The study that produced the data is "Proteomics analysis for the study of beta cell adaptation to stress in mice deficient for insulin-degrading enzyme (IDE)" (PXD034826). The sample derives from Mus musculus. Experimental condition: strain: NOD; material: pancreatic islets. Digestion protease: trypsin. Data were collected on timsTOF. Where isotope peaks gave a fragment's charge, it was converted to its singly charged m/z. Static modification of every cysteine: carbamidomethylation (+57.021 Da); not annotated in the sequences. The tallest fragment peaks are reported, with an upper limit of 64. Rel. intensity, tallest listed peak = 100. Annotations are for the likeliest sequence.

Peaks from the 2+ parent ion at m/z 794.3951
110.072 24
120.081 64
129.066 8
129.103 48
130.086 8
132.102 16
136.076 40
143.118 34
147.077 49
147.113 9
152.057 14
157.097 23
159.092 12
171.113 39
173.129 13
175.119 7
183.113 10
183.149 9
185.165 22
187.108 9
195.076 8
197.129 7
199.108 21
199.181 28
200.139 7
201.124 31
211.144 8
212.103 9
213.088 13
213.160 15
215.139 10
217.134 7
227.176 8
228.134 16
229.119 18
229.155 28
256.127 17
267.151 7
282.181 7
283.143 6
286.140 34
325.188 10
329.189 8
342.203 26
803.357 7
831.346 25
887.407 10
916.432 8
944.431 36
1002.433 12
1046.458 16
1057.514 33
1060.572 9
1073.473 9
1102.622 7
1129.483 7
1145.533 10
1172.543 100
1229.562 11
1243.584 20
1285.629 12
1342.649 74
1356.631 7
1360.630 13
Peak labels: imm. H at 110.072 | y2-H2O at 129.066 | internal-GV-CO at 129.103 | imm. Y at 136.076 | a2 at 143.118 | y2 at 147.077 | internal-GV at 157.097 | b2 at 171.113 | internal-LI-CO at 199.181 | internal-ID-CO at 201.124 | internal-LI at 227.176 | y3-H2O at 228.134 | internal-ID at 229.119 | b3 at 286.140 | internal-LID at 342.203 | a7 at 803.357 | b7 at 831.346 | a8 at 916.432 | b8 at 944.431 | b9 at 1057.514 | b10 at 1172.543 | b11 at 1285.629 | b12 at 1342.649
Match: VADYMNHLIDIGVAG
Estimated probability: 99%
Close rivals: none
Chemical formula: C70H110N18O22S
Monoisotopic mass: 1586.7763 Da
Error: -0.4 ppm
Matched intensity: 58%
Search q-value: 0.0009
Measured neutral mass: 1586.776 Da
Specificity: one end was not made by the enzyme
Stretches of unproven order: V1-A2, Y4-H7, A14-G15